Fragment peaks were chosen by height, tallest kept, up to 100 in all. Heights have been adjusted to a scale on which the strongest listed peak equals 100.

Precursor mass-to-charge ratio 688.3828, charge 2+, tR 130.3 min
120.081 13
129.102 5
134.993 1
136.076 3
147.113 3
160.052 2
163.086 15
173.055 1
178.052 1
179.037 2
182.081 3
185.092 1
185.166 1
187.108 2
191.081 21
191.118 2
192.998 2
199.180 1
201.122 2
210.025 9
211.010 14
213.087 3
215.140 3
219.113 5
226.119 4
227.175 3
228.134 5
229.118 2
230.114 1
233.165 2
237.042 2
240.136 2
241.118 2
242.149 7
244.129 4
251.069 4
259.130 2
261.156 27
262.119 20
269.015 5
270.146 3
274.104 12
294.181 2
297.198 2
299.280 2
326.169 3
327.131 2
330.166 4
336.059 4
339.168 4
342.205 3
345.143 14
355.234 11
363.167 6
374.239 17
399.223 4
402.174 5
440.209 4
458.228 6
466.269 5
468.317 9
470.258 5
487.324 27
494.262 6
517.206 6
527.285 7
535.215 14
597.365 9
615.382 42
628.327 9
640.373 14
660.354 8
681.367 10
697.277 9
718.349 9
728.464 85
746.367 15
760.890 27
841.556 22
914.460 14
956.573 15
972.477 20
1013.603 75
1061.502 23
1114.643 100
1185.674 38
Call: (+43.01)-FATGDIIQIINK
Probability: 90%
Modifications: carbamylation on the N-terminus | Molecular formula: C62H102N16O19 | Error: +0.2 ppm | Matched intensity: 68% | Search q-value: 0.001 | Precursor neutral mass: 1374.751 Da | Stretches of unproven order: none
Peak labels: 1114.643 -> y10 | 728.464 -> y6 | 1013.603 -> y9 | 615.382 -> y5 | 1185.674 -> y11 | 487.324 -> y4 | 261.156 -> y2 | 841.556 -> y7 | 191.081 -> b1 | 262.119 -> b2 | 374.239 -> y3 | 163.086 -> a1 | 956.573 -> y8 | 345.143 -> int(ATGD) | 535.215 -> b5 | 120.081 -> Imm-F | 274.104 -> int(TGD) | 355.234 -> int(IIQ) | 468.317 -> int(IIQI) | 242.149 -> int(IQ) | 363.167 -> b3 | 517.206 -> b5-H2O | 402.174 -> b4-H2O | 228.134 -> int(IN) | 129.102 -> y1-H2O | 470.258 -> int(DIIQ) | 399.223 -> int(GDII) | 244.129 -> y2-NH3 | 342.205 -> int(DII) | 147.113 -> y1 | 227.175 -> int(II) | 201.122 -> int(DI-CO) | 229.118 -> int(DI) | 230.114 -> int(ATG) | 199.180 -> int(II-CO) | 173.055 -> int(GD)

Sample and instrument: This sample is of Homo sapiens origin. Experimental condition: material: synovial tissue biopsy; clinical group: rheumatoid arthritis, lymphoid pathotype; treatment: none (treatment-naive); extract: total proteome. Proteolytic enzyme: trypsin. Mass spectrometer used: Q Exactive.